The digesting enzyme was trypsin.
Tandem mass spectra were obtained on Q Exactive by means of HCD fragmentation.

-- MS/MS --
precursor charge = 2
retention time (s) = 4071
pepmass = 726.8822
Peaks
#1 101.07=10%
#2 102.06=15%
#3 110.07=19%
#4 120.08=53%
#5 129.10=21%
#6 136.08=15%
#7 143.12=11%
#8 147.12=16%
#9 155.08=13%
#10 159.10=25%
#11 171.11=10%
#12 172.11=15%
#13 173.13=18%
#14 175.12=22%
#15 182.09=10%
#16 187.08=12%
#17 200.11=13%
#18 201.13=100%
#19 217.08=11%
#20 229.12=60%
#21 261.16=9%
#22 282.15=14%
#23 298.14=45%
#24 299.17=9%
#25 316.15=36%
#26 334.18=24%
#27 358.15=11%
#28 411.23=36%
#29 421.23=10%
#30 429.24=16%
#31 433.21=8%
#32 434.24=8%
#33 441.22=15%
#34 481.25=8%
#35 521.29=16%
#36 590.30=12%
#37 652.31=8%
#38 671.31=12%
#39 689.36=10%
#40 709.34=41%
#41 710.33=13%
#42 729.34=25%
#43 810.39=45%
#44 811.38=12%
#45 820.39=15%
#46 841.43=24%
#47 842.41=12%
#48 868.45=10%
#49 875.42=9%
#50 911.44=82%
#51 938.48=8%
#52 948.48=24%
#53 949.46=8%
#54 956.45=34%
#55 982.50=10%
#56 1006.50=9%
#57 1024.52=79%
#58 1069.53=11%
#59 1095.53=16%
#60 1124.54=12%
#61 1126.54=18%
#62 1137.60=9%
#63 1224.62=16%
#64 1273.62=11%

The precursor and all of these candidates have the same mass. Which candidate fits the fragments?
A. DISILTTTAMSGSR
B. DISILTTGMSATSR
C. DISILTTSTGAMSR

The peptide is DISILTTGMSATSR (B). Matched b and y ions: 10 for A, 12 for B and 10 for C.

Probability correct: 99%
Labelled peaks: y1 (175.12), a2 (201.13), b2 (229.12), b3-18 (298.14), b3 (316.15), b4-18 (411.23), b4 (429.24), y4 (434.24), y6 (652.31), y7 (709.34), y8 (810.39), y9 (911.44), y10-18 (1006.50), y10 (1024.52), y11 (1137.60), y12 (1224.62)